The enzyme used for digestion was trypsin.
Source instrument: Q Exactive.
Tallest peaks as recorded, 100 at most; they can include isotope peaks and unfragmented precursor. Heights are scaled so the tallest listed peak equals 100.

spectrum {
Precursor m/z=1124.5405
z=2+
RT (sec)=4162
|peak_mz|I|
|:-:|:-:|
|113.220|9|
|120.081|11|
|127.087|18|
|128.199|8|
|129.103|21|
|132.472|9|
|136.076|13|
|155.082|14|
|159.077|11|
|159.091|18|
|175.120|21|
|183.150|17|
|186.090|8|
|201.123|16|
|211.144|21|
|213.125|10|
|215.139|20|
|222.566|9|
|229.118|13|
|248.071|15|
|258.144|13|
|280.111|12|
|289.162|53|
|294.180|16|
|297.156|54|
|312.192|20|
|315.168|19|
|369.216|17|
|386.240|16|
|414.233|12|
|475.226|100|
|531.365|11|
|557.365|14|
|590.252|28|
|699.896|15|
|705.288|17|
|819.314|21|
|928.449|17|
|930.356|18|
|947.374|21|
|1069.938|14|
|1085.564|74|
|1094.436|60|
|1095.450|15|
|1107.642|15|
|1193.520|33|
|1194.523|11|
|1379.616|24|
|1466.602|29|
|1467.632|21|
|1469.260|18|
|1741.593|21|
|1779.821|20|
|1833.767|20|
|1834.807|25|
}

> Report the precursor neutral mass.
2247.066 Da, found by subtracting 1.00728 from the m/z and multiplying the difference by 2.

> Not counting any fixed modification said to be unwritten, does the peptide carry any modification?
No, none.

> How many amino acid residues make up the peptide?
A total of 21 residues.

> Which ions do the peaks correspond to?
175.12 y1 +R, 289.16 y2 +N, 475.23 y4 +GE, 590.25 y5 +D, 705.29 y6 +D, 819.31 y7 +N, 947.37 y8 +Q, 1094.44 y9 +F, 1193.52 y10 +V, 1379.62 y11 +W, 1466.60 y12 +S, 1834.81 y16, 258.14 b3 +GVT, 315.17 b4 +G, 414.23 b5 +V, 930.36 y8-NH3, 297.16 b4-H2O, 129.10 a2, 386.24 a5, 127.09 internal-GP-CO, 155.08 internal-GP, 159.08 internal-TG, 183.15 internal-PL-CO, 201.12 internal-VT, 211.14 internal-PL, 215.14 internal-LT, 294.18 internal-PLT-H2O, 312.19 internal-PLT, 369.22 internal-GPLT, 120.08 imm F, 159.09 imm W, 1194.52 y10 M+1

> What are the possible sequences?
GVTGVGPLTSWVFQNDDGENR (99%)